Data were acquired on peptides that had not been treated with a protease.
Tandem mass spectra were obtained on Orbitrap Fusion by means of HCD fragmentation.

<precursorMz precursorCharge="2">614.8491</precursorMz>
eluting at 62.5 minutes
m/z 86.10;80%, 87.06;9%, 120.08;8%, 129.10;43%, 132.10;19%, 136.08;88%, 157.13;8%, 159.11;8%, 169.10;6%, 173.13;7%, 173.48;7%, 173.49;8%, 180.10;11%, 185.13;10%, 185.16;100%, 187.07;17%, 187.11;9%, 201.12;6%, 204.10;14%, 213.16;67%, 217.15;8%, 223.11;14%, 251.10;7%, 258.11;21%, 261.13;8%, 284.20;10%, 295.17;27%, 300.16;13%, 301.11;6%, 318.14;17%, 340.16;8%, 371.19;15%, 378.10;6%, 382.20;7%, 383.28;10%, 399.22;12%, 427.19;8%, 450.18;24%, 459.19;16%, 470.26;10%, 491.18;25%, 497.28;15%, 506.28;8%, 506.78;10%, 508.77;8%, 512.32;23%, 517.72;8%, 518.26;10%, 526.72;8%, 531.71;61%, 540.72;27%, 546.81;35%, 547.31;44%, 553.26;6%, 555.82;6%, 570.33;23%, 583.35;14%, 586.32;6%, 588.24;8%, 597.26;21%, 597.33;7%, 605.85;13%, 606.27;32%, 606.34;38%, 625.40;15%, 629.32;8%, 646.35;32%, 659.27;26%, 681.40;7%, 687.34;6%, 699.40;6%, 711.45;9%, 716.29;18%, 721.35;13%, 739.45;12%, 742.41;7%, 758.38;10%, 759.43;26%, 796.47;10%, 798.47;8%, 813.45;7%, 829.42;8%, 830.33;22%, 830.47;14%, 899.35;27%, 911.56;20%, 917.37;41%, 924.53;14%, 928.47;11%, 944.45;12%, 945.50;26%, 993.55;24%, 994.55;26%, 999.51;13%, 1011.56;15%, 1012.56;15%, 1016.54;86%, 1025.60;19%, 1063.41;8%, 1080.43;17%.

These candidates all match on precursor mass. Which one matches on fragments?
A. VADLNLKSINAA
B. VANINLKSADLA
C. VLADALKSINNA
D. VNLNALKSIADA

C - VLADALKSINNA.

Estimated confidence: 99%
Peaks accounted for:
| m/z | ion |
|---|---|
| 86.10 | immonium L/I |
| 87.06 | immonium N |
| 185.16 | a2 |
| 187.07 | y2-NH3 |
| 204.10 | y2 |
| 213.16 | b2 |
| 258.11 | internal ADA |
| 284.20 | b3 |
| 300.16 | internal LAD |
| 301.11 | y3-NH3 |
| 318.14 | y3 |
| 371.19 | internal LADA |
| 399.22 | b4 |
| 470.26 | b5 |
| 508.77 | y10++ |
| 518.26 | y5 |
| 570.33 | b11++ |
| 583.35 | b6 |
| 605.85 | p-H2O++ |
| 606.34 | p-NH3++ |
| 629.32 | y6-NH3 |
| 646.35 | y6 |
| 711.45 | b7 |
| 742.41 | y7-NH3 |
| 759.43 | y7 |
| 798.47 | b8 |
| 813.45 | y8-NH3 |
| 830.47 | y8 |
| 911.56 | b9 |
| 928.47 | y9-NH3 |
| 945.50 | y9 |
| 999.51 | y10-NH3 |
| 1016.54 | y10 |
| 1025.60 | b10 |